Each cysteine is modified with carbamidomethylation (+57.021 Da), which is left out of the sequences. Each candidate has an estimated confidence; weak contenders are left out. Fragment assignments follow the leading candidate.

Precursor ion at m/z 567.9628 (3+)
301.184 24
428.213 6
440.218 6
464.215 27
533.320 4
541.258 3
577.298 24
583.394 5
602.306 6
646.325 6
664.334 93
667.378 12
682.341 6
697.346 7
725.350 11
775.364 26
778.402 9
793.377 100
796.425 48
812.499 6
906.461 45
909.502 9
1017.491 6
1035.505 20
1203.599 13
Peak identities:
* 301.184 = y(3)
* 464.215 = y(4)
* 577.298 = y(5)
* 664.334 = y(6)
* 793.377 = y(7)
* 906.461 = y(8)
* 1035.505 = y(9)
* 1203.599 = y(11)
* 602.306 = y(11)++
* 667.378 = b(7)
* 796.425 = b(8)
* 909.502 = b(9)
* 778.402 = b(15)++
* 646.325 = y(6)-H2O
* 775.364 = y(7)-H2O
* 1017.491 = y(9)-H2O
* 440.218 = internal PSSPA
Shortlist:
  VKPSSPAELESLM[+31.9898]GPK	0.90
Elemental formula: C73H124N18O26S
Monoisotopic mass: 1700.8655 Da
Intensity explained: 91%
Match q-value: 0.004

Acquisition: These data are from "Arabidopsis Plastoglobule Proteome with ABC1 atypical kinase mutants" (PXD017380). Sample origin: Arabidopsis thaliana. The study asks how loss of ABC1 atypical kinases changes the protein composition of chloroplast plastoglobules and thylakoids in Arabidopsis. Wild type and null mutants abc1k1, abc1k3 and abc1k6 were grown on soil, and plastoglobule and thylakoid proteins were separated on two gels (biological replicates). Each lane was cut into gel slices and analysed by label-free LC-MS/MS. Conditions of this sample: strain: Col-0; time: 2.5 weeks growth; medium: soil, 16 hour photoperiod. Digestion enzyme: trypsin. The instrument in this experiment was Q Exactive.